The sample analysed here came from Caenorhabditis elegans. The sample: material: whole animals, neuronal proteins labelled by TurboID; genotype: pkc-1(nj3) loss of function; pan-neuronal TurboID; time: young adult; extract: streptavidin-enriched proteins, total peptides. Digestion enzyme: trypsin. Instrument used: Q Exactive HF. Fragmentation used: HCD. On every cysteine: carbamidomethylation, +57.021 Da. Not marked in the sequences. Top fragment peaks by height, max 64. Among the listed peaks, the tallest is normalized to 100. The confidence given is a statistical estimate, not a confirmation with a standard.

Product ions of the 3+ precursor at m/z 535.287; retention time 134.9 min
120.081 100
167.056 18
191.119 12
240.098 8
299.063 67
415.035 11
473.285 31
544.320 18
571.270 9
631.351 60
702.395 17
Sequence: EQDVVIAFASALNAR [90%]
Cleavages seen: 5 of 14
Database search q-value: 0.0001
Organism: Caenorhabditis elegans
Order not shown by the fragments: E1-V5, I6-F8, L12-R15
Peak assignments:
473.285  y4
544.320  y5
631.351  y6
702.395  y7
571.270  b5
240.098  b2-H2O
120.081  F immonium